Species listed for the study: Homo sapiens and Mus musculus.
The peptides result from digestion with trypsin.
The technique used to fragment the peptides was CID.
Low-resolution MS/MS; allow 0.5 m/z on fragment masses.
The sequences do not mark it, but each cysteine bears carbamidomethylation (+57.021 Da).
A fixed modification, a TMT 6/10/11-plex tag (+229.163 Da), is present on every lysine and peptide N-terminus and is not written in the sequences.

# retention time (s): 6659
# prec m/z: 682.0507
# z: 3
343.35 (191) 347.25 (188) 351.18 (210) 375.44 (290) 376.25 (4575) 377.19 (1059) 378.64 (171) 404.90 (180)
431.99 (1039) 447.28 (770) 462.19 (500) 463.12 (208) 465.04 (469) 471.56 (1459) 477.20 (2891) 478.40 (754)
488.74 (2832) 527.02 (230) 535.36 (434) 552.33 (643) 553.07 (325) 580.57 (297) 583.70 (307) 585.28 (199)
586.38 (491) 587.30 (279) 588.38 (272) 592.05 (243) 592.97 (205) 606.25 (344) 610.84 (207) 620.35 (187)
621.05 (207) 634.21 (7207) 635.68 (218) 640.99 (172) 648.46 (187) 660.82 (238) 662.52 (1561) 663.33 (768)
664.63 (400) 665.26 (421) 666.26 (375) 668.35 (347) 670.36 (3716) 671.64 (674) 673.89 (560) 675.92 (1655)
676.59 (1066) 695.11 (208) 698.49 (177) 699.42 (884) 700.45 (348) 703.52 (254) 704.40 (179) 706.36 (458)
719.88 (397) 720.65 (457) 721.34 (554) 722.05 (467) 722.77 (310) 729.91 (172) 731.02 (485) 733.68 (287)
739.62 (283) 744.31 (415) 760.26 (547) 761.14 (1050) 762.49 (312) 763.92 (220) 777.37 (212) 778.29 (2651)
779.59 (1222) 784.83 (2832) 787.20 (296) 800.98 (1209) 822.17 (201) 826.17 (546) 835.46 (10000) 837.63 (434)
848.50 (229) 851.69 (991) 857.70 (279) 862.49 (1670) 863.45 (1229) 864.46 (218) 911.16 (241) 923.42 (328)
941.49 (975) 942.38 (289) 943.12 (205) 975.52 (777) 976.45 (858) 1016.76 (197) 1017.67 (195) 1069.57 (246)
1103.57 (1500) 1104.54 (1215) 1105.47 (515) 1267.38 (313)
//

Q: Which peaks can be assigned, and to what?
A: y1 +K 376.25, y2 +T 477.20, y3 +E 606.25, y4 +D 721.34, y5 +G 778.29, y6 +Y 941.49, y7 +Q 1069.57, y7 2+ 535.36, y11 2+ 779.59, b4 586.38, b5 +L 699.42, b6 +Y 862.49, b7 +L 975.52, b7 2+ 488.74, b8 +Q 1103.57, b8 2+ 552.33, b9 2+ +Y 634.21, b10 2+ +G 662.52, b11 2+ +D 719.88, b12 2+ +E 784.83, y6-H2O 923.42, p-H2O 3+ 675.92, y1 13C 377.19, y2 13C 478.40, b5 13C 700.45, y6 13C 942.38, b8 13C 1104.54

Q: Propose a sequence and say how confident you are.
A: SLGVLYLQYGDETK
Match confidence: very high, 99%

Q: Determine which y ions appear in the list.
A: y1, y2, y3, y4, y5, y6, y7 and y11.

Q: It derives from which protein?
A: Sickle tail protein homolog (KIAA1217, Q5T5P2, Homo sapiens), residues 183 to 196; it is shared, with other genes numbering 2.

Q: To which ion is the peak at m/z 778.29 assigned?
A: Ion: y5. m/z: 778.29. Corresponds to the last 5 residues (GDETK), charge 1+.

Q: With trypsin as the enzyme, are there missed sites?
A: Zero missed sites.